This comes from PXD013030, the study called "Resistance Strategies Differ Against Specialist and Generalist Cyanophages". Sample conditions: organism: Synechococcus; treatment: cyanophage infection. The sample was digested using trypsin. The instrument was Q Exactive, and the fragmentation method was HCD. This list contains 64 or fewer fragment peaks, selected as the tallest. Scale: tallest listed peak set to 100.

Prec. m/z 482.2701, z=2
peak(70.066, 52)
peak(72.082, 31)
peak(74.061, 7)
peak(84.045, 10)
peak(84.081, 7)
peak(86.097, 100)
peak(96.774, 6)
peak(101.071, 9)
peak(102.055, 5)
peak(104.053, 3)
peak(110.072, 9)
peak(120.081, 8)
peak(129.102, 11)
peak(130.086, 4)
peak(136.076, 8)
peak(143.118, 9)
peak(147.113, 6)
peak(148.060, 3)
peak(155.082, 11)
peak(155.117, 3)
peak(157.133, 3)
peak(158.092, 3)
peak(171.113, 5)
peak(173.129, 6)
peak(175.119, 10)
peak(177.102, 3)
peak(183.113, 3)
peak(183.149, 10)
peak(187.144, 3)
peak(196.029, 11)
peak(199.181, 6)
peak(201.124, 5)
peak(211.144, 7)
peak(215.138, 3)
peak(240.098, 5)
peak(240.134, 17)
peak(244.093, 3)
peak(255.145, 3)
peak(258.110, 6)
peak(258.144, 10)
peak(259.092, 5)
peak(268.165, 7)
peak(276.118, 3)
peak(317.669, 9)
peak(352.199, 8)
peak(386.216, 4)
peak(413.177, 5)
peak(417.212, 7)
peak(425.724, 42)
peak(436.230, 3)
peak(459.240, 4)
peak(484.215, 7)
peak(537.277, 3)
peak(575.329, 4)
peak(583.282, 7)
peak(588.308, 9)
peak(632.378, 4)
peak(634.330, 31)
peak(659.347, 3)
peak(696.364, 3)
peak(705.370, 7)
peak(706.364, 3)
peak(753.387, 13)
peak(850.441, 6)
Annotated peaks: y1 +E = 148.060; y2 +Q = 276.118; y3 +H = 413.177; y4 +A = 484.215; y5 +V = 583.282; y6 +L = 696.364; y7 +G = 753.387; y8 +P = 850.441; y8++ = 425.724; b2 +LP = 211.144; b3 +G = 268.165; y2-H2O = 258.110; y2-NH3 = 259.092; y8-NH3++ = 417.212; a2 = 183.149; internal-GL-CO = 143.118; internal-PG = 155.082; internal-GL = 171.113; internal-VAHQ = 436.230; internal-PGLVAH = 575.329; immonium P = 70.066; immonium V = 72.082; immonium E-H2O = 84.045; immonium L/I = 86.097; immonium Q = 101.071; immonium E = 102.055; immonium H = 110.072
Rank 1: LPGLVAHQE (prob. 99%)
Formula: C43H70N12O13 | Theoretical neutral mass: 962.5185 Da | Share of listed intensity explained: 61% | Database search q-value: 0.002 | Specificity: one end was not made by the enzyme | Order not shown by the fragments: none